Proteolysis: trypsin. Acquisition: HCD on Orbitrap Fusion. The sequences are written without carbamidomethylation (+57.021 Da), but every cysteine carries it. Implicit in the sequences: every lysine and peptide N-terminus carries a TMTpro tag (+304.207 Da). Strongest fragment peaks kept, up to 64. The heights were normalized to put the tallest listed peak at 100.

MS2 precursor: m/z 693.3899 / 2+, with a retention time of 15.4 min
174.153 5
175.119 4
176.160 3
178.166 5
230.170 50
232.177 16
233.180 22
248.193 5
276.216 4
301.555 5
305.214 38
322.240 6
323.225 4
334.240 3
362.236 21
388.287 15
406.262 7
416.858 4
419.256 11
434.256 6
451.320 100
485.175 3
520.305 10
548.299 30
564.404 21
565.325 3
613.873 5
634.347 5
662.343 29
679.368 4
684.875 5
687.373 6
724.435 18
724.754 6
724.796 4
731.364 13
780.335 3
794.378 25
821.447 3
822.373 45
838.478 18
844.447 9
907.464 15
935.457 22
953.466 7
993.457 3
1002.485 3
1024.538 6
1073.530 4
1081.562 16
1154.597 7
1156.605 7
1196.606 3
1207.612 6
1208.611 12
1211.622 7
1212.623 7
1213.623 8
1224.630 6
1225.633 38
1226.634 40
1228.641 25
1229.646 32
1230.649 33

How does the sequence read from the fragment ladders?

Given a precursor m/z of 693.3899 and a charge of 2+, the neutral mass equals 1384.765 Da.

Start at 19.018 (water plus a proton) and follow the y series from the C-terminus:
y1 451.320: +432.302 = K(+304.21)
y2 564.404: +113.084 = L/I
y3 724.435: +160.031 = C(+57.02)
y4 838.478: +114.043 = N
y(n) 1024.538: +186.060 = a gap, perhaps W, or A + D, or E + G
MH+ minus the last y ion: 361.23 = G with the terminal +304.21

Start at 1.007 (a proton) and follow the b series from the N-terminus:
b1 362.236: +361.229 = G with the terminal +304.21
b2 419.256: +57.020 = G
b3 548.299: +129.043 = E
b4 662.343: +114.044 = N
b5 822.373: +160.030 = C(+57.02)
b6 935.457: +113.084 = L/I
Interval from the last b ion to the full peptide (MH+ less H2O): 432.30 = K(+304.21)

GGENCIK, calculated mass 1384.763 Da, is the peptide that was matched. Note that the steps do not separate L from I.

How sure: confident
Marked peaks: tag ion (305.214); a1 (334.240); b1 (362.236); b2 (419.256); y1 (451.320); a3 (520.305); b3 (548.299); y2 (564.404); a4 (634.347); b4 (662.343); prec-NH3++ (684.875); y3 (724.435); a5 (794.378); y4-NH3 (821.447); b5 (822.373); y4 (838.478); a6 (907.464); b6 (935.457); y6 (1024.538)